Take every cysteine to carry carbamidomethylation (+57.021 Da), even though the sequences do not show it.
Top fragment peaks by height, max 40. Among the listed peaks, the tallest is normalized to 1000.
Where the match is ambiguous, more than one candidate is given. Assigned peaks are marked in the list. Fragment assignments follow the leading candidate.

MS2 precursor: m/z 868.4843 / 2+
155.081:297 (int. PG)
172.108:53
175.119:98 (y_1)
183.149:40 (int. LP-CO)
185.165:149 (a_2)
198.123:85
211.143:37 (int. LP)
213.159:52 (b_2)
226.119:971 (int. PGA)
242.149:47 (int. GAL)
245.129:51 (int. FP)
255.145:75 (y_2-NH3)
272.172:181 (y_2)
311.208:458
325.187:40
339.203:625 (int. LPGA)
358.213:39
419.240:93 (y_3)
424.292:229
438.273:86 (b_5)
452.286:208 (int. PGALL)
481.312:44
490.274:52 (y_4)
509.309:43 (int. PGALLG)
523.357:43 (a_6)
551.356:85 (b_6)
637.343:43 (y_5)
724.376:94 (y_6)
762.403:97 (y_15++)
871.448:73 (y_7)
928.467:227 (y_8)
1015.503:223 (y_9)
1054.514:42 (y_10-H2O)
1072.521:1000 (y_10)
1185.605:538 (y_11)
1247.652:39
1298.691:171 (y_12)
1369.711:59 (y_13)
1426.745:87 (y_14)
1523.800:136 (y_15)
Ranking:
1. VLPGALLGSGFSFAFPR, probability 99%
Molecular formula: C84H126N20O20; Theoretical neutral mass: 1734.9457 Da; Share of listed intensity explained: 86%; Order not fixed by the main ion series: V1-L2

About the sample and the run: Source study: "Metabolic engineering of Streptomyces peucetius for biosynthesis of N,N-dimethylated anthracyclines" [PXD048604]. The specimen is from Streptomyces peucetius subsp. caesius. Proteins were digested with trypsin. Mass spectrometer: Q Exactive HF. Fragmentation method: HCD.